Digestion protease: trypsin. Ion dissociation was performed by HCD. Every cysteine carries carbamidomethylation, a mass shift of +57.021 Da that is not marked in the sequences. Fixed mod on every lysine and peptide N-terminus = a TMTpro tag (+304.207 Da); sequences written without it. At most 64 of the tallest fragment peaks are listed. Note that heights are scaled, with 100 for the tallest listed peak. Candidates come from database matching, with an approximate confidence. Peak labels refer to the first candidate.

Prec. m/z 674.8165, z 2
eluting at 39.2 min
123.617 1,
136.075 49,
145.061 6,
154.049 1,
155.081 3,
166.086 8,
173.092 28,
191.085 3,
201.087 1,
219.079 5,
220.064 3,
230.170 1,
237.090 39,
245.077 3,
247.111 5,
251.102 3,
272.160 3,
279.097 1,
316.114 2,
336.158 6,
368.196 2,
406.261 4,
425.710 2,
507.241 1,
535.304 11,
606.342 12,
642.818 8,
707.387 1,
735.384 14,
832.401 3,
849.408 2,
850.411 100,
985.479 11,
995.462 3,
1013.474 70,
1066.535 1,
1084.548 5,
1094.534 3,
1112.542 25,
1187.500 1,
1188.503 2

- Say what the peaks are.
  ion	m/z
imm. Y	136.075
y2-CH4SO	173.092
internal EA	201.087
y2-H2O	219.079
y2	237.090
internal ED	245.077
internal VM[+15.9949]	247.111
internal DY-CO	251.102
y3-CH4SO	272.160
internal DY	279.097
internal AED	316.114
y3	336.158
b1	406.261
b2	535.304
b3	606.342
prec-CH4SO++	642.818
a4	707.387
b4	735.384
b5-H2O	832.401
b5	850.411
a6	985.479
b6-H2O	995.462
b6	1013.474
a7	1084.548
b7-H2O	1094.534
b7	1112.542

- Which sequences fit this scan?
  - TEAEDYVM[+15.9949]A (confidence 99%)

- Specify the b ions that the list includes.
  b1, b2, b3, b4, b5, b6 and b7.